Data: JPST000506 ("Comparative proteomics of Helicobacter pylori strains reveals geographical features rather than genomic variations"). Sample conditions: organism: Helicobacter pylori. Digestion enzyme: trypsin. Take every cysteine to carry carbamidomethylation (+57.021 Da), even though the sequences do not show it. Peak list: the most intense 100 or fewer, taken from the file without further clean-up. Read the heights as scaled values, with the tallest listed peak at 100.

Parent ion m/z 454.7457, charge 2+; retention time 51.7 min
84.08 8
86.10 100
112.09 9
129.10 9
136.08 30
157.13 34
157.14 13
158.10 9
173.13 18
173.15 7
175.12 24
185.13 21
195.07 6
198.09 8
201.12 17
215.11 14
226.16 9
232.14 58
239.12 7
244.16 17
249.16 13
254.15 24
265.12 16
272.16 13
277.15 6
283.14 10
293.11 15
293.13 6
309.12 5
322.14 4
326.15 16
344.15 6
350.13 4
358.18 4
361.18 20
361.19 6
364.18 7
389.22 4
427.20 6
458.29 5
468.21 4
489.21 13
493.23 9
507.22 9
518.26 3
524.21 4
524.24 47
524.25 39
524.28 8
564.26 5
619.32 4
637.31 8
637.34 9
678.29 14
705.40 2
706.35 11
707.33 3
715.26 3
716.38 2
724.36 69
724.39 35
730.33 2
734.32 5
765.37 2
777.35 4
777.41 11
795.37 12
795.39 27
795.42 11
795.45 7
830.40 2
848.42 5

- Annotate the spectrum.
  175.12 → y1 +R
232.14 → y2 +G
524.25 → y4 +YE
637.34 → y5 +L
724.36 → y6 +S
795.39 → y7 +A
185.13 → b2 +LA
272.16 → b3 +S
158.10 → y1-17
215.11 → y2-17
344.15 → y3-17
507.22 → y4-17
619.32 → y5-18
706.35 → y6-18
707.33 → y6-17
777.41 → y7-18
254.15 → b3-18
157.13 → a2
244.16 → a3
173.13 → int(SL-28)
201.12 → int(SL)
136.08 → imm. Y

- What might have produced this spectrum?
  LASLYEGR (confidence 99%)

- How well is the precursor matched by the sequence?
  The deviation from the calculated m/z of 454.7454 is +0.6 ppm.

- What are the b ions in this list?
  b2 and b3.